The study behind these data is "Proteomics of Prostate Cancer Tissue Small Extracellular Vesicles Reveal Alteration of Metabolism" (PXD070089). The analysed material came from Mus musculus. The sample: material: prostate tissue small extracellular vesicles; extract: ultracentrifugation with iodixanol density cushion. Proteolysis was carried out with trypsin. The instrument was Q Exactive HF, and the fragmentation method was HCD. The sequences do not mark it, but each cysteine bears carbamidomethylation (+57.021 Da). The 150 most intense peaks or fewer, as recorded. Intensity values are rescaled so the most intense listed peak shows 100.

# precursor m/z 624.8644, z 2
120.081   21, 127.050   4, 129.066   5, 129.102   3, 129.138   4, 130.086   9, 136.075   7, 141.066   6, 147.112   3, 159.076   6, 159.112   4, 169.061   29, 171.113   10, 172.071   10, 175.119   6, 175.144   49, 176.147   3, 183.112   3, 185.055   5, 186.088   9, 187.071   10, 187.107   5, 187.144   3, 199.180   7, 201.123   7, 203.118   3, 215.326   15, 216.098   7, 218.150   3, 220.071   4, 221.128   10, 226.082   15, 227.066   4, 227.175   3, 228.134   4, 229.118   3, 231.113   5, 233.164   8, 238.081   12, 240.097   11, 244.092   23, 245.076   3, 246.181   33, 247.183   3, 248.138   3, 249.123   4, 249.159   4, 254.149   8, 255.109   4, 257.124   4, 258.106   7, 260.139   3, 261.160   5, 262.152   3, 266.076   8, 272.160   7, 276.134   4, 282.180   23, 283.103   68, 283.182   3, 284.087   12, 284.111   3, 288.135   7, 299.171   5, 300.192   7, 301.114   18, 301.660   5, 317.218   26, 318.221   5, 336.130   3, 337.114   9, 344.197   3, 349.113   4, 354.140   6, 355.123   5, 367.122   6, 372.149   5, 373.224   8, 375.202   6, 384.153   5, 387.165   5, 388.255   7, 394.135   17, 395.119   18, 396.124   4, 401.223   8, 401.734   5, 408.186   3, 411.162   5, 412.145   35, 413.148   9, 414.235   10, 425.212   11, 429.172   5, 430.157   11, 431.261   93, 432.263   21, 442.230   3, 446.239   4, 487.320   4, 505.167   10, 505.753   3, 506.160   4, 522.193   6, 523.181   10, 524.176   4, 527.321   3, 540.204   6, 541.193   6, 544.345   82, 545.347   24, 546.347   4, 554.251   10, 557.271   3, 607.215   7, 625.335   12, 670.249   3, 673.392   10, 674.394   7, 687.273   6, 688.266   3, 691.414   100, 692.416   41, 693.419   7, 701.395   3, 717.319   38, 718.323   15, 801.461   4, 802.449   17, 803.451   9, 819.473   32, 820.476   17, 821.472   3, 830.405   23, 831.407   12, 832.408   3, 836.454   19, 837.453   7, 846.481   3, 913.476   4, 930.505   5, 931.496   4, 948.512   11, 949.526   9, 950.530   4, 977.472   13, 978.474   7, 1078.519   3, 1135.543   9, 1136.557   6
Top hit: VSLIYGEVGLAK [75%]
Ion assignments: 129.10 -> y1-H2O, 130.09 -> y1-NH3, 136.08 -> immonium Y, 147.11 -> y1, 159.11 -> a2, 187.11 -> b2, 201.12 -> y2-NH3, 218.15 -> y2, 282.18 -> b3-H2O, 283.18 -> b3-H2O iso1, 300.19 -> b3, 388.26 -> y4, 487.32 -> y5, 673.39 -> y7, 674.39 -> y7 iso1, 836.45 -> y8, 837.45 -> y8 iso1, 949.53 -> y9, 950.53 -> y9 iso1